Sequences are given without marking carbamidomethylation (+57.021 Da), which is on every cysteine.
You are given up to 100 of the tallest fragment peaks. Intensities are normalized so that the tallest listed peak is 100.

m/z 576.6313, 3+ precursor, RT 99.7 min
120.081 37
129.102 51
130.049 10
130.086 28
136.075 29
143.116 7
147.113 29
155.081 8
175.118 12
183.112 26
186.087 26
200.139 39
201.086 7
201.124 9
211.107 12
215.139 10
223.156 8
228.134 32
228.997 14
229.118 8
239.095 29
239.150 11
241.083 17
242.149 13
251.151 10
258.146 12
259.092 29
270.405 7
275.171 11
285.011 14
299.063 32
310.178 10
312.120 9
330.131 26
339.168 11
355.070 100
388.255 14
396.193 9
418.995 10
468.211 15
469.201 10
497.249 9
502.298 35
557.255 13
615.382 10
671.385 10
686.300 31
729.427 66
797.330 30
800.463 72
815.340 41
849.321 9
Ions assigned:
129.102 y1-H2O
130.086 y1-NH3
147.113 y1
186.087 int. AN
200.139 a2
201.086 int. EA
201.124 int. VE-CO
211.107 b2-NH3
228.134 b2
229.118 int. VE
241.083 int. EE-H2O
242.149 int. LQ
258.146 y2-NH3
259.092 int. EE
275.171 y2
312.120 int. EEA-H2O
330.131 int. EEA
339.168 b3-H2O
388.255 y3
468.211 b4-H2O
502.298 y4
557.255 b5
615.382 y5
686.300 b6
729.427 y6
797.330 b7-H2O
800.463 y7
815.340 b7
Sequence: QVEEAEELANLNLQK
Confidence: 0.99
Runners-up: nothing close
Modifications: none
Monoisotopic mass: 1726.8737 Da
Share of listed intensity explained: 62%
Backbone bonds with an ion: 11 of 14
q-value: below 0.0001
Taxon: Caenorhabditis elegans

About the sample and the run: The sample was prepared from Caenorhabditis elegans. Protein cleavage by trypsin. MS2 spectra: HCD, acquired on Q Exactive HF.